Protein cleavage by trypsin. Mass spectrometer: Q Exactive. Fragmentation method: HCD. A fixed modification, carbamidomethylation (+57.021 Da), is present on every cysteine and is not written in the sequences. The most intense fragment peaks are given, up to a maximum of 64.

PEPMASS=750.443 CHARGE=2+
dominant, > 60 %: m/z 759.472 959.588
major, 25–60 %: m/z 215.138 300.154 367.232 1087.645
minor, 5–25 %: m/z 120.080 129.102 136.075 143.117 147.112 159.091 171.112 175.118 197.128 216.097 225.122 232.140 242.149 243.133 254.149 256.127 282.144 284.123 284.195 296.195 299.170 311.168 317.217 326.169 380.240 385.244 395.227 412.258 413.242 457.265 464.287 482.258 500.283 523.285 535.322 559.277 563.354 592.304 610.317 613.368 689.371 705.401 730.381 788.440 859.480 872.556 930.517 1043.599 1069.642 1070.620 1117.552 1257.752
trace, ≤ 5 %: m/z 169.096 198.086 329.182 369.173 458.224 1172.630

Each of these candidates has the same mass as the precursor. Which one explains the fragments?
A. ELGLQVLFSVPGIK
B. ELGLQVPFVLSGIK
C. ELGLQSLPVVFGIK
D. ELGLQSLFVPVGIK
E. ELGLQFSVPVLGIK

Option C.

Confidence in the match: 99%
What each peak is: imm(F) = 120.080 | y1-H2O = 129.102 | internal LG-CO = 143.117 | y1 = 147.112 | internal LG = 171.112 | internal PV = 197.128 | internal QS-H2O = 198.086 | a2 = 215.138 | internal QS = 216.097 | b2-H2O = 225.122 | internal LQ = 242.149 | b2 = 243.133 | b3-H2O = 282.144 | internal LGL = 284.195 | internal PVV = 296.195 | internal GLQ = 299.170 | b3 = 300.154 | internal LQS-H2O = 311.168 | y3 = 317.217 | internal LQS = 329.182 | y7++ = 380.240 | a4 = 385.244 | b4-H2O = 395.227 | b4 = 413.242 | y4 = 464.287 | internal PVVFG = 500.283 | b5-H2O = 523.285 | y10-H2O++ = 535.322 | y5 = 563.354 | b6-H2O = 610.317 | internal PVVFGI = 613.368 | y7 = 759.472 | y8 = 872.556 | y9 = 959.588 | y10-H2O = 1069.642 | y10-NH3 = 1070.620 | y10 = 1087.645 | y12 = 1257.752